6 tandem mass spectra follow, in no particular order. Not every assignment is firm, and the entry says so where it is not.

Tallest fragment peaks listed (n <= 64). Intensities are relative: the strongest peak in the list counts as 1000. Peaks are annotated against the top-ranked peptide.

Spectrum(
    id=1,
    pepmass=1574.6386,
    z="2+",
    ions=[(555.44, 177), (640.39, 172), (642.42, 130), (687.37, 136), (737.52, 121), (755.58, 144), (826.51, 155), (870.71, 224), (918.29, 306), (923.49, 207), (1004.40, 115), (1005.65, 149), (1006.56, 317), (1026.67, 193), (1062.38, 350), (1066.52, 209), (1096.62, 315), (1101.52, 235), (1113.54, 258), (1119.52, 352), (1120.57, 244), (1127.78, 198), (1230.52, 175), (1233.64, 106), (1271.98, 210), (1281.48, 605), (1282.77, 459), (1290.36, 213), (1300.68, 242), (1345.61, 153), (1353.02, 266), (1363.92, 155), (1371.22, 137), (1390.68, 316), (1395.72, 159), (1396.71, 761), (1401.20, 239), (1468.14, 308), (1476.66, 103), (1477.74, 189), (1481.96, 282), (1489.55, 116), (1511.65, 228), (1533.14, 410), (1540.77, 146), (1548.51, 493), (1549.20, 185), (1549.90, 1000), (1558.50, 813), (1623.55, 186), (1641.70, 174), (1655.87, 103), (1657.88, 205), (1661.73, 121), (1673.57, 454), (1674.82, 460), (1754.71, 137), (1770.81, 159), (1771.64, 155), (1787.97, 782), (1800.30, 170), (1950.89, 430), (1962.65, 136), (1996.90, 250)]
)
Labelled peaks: 640.39 y5 | 1004.40 y8 +SYN | 1281.48 y10 +YN | 1395.72 y11 +N | 755.58 y12 2+ +N | 555.44 b4 | 642.42 b5 +S | 1476.66 b12 | 1101.52 y9-NH3 | 1345.61 b11-NH3
Possible sequences:
* YNNYSNNNQSYNYNNYNSYNTNSYR (confidence 90%)
Mods: none
Backbone bonds with an ion: 8 of 24

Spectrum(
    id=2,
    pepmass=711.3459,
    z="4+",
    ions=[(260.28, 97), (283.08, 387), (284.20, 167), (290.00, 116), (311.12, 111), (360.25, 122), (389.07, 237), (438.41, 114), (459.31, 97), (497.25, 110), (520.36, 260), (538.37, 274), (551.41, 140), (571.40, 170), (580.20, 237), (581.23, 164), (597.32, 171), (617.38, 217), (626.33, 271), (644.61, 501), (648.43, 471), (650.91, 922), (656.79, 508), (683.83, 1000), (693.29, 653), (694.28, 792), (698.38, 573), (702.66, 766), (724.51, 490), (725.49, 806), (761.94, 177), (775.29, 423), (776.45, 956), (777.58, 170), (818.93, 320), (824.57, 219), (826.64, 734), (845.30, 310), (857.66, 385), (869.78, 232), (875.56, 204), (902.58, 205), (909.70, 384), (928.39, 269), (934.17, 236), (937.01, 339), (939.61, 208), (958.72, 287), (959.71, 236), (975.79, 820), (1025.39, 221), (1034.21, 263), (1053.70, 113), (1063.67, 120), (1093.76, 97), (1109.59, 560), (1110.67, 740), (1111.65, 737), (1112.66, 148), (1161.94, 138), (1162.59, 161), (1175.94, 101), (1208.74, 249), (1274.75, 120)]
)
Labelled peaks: 290.00 y2 +DR | 389.07 y3 +V | 520.36 y4 +M | 648.43 y5 +Q | 776.45 y6 +Q | 875.56 y7 +V | 438.41 y7 2+ | 761.94 b13 2+ | 826.64 b14 2+ +E | 551.41 b14 3+ | 869.78 b15 2+ +S | 934.17 b16 2+ +Q | 656.79 b17 3+ +T | 1034.21 b18 2+ +V | 1161.94 b20 2+ +QQ | 775.29 b20 3+ | 818.93 b21 3+ +M | 777.58 y6 M+1
Possible sequences:
* VGKPYC(+57.02)PNHNIEIESQTVQQMVDR (confidence 90%)
Mods: carbamidomethylation on C6
Backbone bonds with an ion: 10 of 23

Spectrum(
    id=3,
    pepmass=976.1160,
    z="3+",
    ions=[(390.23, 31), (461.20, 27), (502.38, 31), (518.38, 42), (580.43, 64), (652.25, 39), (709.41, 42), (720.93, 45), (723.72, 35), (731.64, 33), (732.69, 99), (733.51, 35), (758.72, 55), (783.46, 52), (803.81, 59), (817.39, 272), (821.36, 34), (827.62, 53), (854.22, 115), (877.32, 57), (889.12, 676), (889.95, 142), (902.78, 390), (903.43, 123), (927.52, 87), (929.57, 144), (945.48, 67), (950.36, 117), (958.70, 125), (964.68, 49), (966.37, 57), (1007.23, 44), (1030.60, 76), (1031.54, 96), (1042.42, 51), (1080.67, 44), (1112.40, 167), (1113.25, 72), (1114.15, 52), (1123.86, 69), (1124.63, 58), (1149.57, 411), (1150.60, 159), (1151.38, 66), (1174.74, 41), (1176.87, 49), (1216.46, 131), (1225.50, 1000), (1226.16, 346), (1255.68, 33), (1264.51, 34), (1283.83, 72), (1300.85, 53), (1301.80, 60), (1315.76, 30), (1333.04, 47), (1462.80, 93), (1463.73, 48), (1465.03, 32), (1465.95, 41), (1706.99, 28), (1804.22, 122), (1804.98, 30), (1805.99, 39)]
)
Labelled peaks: 580.43 y4 | 709.41 y5 +E | 929.57 y7 +GY | 1149.57 y9 +GY | 1264.51 y10 +D | 1462.80 y12 +PT | 1706.99 y14 +PF | 854.22 y14 2+ | 1804.22 y15 +P | 902.78 y15 2+ | 1030.60 y17 2+ +KK | 1112.40 y18 2+ +Y | 1176.87 y19 2+ +E | 1225.50 y20 2+ +P | 817.39 y20 3+ | 1333.04 y22 2+ +SQ | 889.12 y22 3+ | 927.52 y23 3+ +D | 1123.86 b9 | 1465.03 b12 +PPF | 1255.68 b21 2+ | 1216.46 y20-H2O 2+ | 1300.85 b11-NH3 | 1150.60 y9 M+1 | 1463.73 y12 M+1
Possible sequences:
* FDSQPEYKKPPFPTDGYGYEYNQR (confidence 99%)
Mods: none
Backbone bonds with an ion: 15 of 23

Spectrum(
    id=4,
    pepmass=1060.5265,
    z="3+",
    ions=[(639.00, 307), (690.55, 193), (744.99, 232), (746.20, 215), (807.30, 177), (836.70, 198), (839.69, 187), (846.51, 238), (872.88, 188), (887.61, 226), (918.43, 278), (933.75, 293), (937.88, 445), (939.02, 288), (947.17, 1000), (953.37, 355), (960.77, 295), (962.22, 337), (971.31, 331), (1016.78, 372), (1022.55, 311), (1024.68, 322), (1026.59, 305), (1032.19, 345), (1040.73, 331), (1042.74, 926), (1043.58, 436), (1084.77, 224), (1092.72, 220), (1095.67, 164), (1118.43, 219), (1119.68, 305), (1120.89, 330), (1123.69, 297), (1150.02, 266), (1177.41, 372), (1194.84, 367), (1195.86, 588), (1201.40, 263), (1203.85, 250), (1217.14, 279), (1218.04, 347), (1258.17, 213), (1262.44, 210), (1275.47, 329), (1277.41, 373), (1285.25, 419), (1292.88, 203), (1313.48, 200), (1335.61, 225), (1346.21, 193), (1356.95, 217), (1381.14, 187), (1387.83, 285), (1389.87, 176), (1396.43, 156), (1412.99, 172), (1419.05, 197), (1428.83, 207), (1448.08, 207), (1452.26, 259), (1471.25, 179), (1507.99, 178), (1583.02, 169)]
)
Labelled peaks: nothing assigned
Possible sequences: unassigned

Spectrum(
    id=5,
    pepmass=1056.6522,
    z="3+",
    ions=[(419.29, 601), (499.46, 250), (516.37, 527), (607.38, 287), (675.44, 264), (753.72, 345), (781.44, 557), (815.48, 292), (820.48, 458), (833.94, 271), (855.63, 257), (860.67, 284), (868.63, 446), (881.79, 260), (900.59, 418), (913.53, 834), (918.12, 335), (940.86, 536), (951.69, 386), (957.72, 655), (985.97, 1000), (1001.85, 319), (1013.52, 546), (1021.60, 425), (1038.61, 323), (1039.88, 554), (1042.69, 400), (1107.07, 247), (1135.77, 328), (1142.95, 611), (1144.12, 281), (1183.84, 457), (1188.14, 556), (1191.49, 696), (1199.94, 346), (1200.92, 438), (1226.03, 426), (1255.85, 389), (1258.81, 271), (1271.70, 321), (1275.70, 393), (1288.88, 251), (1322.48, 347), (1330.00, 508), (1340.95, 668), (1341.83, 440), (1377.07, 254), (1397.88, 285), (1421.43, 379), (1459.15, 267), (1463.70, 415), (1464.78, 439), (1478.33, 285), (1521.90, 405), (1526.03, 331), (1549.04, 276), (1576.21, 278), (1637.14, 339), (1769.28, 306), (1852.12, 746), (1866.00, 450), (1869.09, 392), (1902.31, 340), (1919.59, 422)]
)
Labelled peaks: nothing assigned
Possible sequences: unknown

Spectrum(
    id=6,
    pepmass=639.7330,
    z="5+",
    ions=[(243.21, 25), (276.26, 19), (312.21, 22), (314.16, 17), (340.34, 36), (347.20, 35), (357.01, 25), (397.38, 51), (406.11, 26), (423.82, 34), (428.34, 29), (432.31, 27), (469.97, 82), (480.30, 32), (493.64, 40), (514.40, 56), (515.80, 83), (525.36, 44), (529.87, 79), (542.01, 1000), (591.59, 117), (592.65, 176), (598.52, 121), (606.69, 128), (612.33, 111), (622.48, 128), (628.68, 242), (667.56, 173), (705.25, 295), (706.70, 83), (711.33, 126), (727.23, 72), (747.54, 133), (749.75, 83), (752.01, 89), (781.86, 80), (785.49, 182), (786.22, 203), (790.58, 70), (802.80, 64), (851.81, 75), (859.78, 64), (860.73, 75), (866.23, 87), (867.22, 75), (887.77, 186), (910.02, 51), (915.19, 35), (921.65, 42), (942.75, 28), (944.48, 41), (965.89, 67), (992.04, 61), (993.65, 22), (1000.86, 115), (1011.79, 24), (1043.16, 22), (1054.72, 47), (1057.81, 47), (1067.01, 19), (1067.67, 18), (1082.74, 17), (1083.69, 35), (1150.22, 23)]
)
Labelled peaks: 542.01 y10 2+ | 598.52 y11 2+ +I | 711.33 y13 2+ +LL | 514.40 b5 | 1083.69 b11 | 887.77 b17 2+ | 1000.86 b19 2+ +LL | 785.49 b15-H2O 2+
Possible sequences:
* VTVDVGIAEAKPEDYDALLIPGGFSPDHLR (confidence 90%)
Mods: none
Backbone bonds with an ion: 5 of 29

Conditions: The specimen is from Staphylococcus aureus subsp. aureus str. Newman. Enzyme: trypsin. The fragment scans are low resolution (about ±0.5 m/z).